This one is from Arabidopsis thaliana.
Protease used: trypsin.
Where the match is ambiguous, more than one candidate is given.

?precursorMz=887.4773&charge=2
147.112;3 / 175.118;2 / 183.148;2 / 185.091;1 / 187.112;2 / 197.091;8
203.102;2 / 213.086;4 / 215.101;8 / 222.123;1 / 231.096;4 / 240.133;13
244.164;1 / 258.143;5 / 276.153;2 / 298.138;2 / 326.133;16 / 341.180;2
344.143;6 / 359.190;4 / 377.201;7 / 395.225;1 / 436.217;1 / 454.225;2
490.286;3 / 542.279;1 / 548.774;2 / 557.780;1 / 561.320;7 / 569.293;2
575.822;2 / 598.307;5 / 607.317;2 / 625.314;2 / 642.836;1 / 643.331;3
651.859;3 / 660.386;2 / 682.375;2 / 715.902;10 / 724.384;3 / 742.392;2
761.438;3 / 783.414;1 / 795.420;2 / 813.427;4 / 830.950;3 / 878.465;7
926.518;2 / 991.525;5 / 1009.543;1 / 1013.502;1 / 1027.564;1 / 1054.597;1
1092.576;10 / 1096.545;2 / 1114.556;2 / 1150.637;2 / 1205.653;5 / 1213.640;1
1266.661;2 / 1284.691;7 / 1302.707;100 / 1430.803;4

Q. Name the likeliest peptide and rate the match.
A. {"(ac)-ATEKPITTETVALTEK": "99%"}

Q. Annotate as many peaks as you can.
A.
147.112	y1 +K
276.153	y2 +E
377.201	y3 +T
490.286	y4 +L
561.320	y5 +A
660.386	y6 +V
761.438	y7 +T
991.525	y9 +TE
1092.576	y10 +T
1205.653	y11 +I
1302.707	y12 +P
651.859	y12^2
1430.803	y13 +K
715.902	y13^2
830.950	y15^2 +TE
215.101	b2 +(ac)-AT
344.143	b3 +E
569.293	b5 +KP
682.375	b6 +I
783.414	b7 +T
1013.502	b9 +TE
1114.556	b10 +T
557.780	b10^2
1213.640	b11 +V
607.317	b11^2
642.836	b12^2 +A
258.143	y2-H2O
359.190	y3-H2O
1284.691	y12-H2O
197.091	b2-H2O
326.133	b3-H2O
454.225	b4-H2O
1096.545	b10-H2O
548.774	b10-H2O^2
598.307	b11-H2O^2
1266.661	b12-H2O
878.465	prec-H2O^2
185.091	internal-TT-H2O
203.102	internal-TT
213.086	internal-TE-H2O
231.096	internal-TE
542.279	internal-PITTE
643.331	internal-PITTET

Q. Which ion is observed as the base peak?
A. m/z 1302.707, ion y12, the last 12 residues (PITTETVALTEK), charge 1+.